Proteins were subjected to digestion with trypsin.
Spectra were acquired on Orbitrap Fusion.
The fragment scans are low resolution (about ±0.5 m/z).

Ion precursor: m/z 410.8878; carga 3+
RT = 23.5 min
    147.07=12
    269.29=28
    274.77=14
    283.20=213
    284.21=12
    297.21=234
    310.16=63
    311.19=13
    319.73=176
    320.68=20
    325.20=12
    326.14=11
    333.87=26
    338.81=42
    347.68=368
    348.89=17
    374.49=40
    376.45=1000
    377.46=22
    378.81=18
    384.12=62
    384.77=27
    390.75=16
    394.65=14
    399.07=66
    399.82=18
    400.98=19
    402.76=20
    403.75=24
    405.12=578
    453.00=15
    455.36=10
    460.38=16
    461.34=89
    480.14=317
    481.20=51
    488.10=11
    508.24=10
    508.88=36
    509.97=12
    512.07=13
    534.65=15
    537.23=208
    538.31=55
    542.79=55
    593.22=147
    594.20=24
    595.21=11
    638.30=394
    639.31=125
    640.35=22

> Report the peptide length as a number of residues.
Length: 10 residues.

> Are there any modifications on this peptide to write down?
No modifications to list.

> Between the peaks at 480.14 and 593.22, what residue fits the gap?
With a residue mass of 113.08, leucine or isoleucine (L/I) matches the gap of 113.08.

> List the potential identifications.
HVENITQVYK
Assignment confidence: 99%

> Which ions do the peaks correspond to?
- 376.45: y6 2+
- 405.12: prec-H2O 3+
- 638.30: y5
- 347.68: b6 2+
- 480.14: b4
- 297.21: b5 2+
- 537.23: y4
- 319.73: y5 2+
- 593.22: b5
- 639.31: y5 isotope
- 461.34: b8 2+
- 310.16: y2
- 542.79: b9 2+
- 481.20: b4 isotope
- 269.29: y4 2+
- 594.20: b5 isotope

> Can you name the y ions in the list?
y2, y4, y5 and y6.

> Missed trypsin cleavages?
Zero missed sites.

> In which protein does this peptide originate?
Formate--tetrahydrofolate ligase (fhs, A0AAC9QSG9), residues 365 to 374 (other genes whose proteins hold it: 3).